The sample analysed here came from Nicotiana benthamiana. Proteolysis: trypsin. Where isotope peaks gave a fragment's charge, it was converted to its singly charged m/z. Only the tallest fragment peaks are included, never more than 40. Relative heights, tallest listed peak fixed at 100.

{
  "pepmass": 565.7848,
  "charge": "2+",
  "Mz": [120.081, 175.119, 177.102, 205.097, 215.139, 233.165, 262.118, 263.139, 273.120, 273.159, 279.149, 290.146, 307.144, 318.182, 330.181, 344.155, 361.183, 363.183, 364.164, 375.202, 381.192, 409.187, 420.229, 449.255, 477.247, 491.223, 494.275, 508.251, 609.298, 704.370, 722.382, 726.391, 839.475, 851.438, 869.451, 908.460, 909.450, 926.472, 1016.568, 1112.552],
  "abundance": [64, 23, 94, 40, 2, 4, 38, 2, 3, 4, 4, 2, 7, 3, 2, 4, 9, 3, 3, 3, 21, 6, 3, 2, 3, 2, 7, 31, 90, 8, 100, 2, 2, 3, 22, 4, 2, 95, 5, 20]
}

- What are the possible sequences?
  GFGFLTFADR
Assignment confidence: confident, 99%

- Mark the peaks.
  120.081 imm F | 175.119 y1 | 177.102 a2 | 205.097 b2 | 215.139 internal LT | 262.118 b3 | 273.120 y2-17 | 290.146 y2 | 318.182 internal GFL | 344.155 y3-17 | 361.183 y3 | 381.192 a4 | 409.187 b4 | 491.223 y4-17 | 508.251 y4 | 609.298 y5 | 704.370 y6-18 | 722.382 y6 | 851.438 y7-18 | 869.451 y7 | 908.460 y8-18 | 909.450 y8-17 | 926.472 y8